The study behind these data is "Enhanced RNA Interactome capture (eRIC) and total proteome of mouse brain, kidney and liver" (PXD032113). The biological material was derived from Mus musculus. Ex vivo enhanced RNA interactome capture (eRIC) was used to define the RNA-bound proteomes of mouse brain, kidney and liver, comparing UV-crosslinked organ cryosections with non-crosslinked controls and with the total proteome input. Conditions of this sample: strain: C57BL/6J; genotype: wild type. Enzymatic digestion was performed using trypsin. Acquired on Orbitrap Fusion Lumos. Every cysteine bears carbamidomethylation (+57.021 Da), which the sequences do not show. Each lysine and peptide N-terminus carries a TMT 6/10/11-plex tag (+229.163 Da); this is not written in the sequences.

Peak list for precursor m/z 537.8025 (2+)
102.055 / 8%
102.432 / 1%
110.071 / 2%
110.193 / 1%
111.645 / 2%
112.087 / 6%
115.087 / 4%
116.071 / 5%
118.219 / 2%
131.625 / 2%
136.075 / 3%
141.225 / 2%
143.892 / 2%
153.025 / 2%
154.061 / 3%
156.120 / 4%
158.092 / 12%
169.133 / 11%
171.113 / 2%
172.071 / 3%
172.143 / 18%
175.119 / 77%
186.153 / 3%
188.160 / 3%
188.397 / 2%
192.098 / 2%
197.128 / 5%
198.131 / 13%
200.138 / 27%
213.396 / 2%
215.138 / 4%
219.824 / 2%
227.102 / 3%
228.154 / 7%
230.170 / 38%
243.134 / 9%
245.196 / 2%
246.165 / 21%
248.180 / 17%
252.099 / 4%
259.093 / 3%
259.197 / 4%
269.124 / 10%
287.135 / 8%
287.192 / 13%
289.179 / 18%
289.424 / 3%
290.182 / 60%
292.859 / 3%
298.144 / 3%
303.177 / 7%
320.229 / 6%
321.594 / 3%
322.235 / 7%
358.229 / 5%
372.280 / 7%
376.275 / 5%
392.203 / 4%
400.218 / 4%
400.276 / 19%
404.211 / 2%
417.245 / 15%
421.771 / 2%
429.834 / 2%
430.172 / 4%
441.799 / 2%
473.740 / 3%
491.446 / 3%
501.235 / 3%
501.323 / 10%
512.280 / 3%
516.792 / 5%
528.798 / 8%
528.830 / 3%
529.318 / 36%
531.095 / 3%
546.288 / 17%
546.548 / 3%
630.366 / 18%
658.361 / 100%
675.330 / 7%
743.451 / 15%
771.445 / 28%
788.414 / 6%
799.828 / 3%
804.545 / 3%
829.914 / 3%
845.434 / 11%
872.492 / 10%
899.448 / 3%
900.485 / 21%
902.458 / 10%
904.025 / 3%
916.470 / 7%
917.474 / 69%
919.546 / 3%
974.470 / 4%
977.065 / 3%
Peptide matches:
1. GLEELER: 65%
2. GLEEELR: 10%
Two adjacent residues could be the other way round.
Precursor neutral mass: 1073.590 Da
Fragment annotation for the leading candidate: 102.06 = imm(E), 112.09 = imm(R-17), 158.09 = y1-17, 175.12 = y1, 215.14 = int LE-28, 230.17 = intact tag, 243.13 = int LE, 259.09 = int EE, 259.20 = a1, 287.14 = y2-17, 287.19 = b1, 372.28 = a2, 400.22 = y3-17, 400.28 = b2, 417.25 = y3, 501.32 = a3, 528.80 = precursor-18(2+), 529.32 = b3, 546.29 = y4, 630.37 = a4, 658.36 = b4, 675.33 = y5, 743.45 = a5, 771.45 = b5, 788.41 = y6, 872.49 = a6, 900.49 = b6